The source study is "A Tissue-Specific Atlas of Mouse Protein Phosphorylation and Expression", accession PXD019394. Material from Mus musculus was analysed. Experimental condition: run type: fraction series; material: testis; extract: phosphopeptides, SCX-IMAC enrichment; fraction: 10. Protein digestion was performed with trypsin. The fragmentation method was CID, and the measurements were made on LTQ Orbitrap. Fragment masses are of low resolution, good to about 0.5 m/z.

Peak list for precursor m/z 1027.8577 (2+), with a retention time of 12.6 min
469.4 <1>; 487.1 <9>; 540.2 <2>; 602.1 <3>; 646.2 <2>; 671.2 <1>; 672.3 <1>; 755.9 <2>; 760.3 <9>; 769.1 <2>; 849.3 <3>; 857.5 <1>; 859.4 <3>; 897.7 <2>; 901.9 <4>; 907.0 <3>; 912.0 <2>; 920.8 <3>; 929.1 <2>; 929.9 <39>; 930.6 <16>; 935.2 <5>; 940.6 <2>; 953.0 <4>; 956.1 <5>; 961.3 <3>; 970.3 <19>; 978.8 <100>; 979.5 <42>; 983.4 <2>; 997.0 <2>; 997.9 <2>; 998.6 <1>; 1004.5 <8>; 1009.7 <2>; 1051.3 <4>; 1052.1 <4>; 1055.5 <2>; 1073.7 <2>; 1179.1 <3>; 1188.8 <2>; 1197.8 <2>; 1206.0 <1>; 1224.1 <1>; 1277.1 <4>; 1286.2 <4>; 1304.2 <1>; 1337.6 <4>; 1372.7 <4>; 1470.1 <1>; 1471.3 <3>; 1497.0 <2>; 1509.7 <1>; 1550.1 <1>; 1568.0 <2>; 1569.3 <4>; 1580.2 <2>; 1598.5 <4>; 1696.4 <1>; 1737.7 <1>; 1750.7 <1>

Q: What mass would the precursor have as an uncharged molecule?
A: 2053.701 Da, calculated as (m/z − 1.00728) × 2.

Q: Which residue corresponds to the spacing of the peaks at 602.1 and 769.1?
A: Measured gap 167.0 versus residue mass 167.0: a match to serine (S) with phosphorylation.

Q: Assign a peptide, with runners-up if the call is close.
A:
* SGRQESDEDS(+79.97)DS(+79.97)DQPSR (prob. 0.90)

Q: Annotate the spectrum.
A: 978.8 = parent-H3PO4++; 487.1 = y4; 760.3 = b7; 1004.5 = b9; 935.2 = y16-H3PO4++; 956.1 = y15++; 1051.3 = y8; 1277.1 = y10-H2O; 1286.2 = b11; 1598.5 = b14-H3PO4; 602.1 = y5; 907.0 = y15-H3PO4++; 769.1 = y6; 671.2 = y6-H3PO4

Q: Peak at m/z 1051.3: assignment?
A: m/z 1051.3 is due to y8, that is, the last 8 residues (SDSDQPSR), charge 1+.